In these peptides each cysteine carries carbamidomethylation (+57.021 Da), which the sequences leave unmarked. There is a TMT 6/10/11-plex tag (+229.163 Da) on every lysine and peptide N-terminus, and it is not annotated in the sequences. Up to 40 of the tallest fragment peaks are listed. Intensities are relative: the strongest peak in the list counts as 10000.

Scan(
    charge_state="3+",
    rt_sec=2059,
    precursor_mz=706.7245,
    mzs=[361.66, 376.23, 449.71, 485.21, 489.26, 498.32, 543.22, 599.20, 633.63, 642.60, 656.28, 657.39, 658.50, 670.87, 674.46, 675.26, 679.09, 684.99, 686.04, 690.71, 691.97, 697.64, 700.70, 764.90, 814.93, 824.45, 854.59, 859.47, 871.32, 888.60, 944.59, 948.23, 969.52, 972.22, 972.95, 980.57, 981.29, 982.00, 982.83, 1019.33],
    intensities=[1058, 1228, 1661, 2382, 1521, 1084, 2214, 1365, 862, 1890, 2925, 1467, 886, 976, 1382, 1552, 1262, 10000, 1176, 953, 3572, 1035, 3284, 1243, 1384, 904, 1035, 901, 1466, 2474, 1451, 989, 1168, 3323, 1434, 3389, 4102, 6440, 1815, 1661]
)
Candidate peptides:
1. IEAINQAIANEYEVRR | 0.90
Modified residues: only the fixed ones; Calculated monoisotopic mass: 2117.1432 Da; Intensity explained: 23%; Cleavages seen: 6 of 15; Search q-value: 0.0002; Protein's organism: Homo sapiens; Observed mass: 2117.152 Da; Residues the ladder does not order: E2-A3, Q6-A7, I8-R15
Annotation: 972.22 [b15^2], 700.70 [parent-H2O^3], 656.28 [b4], 888.60 [y15^2], 543.22 [b3], 675.26 [y11^2], 657.39 [b4 isotope], 969.52 [b7]

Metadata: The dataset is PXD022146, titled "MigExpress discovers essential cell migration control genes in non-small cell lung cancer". Source species: Homo sapiens. Enzyme used for proteolysis: trypsin. Instrument used: Orbitrap Fusion Lumos. Fragmentation used: CID. Expect fragment mass errors of up to 0.5 m/z.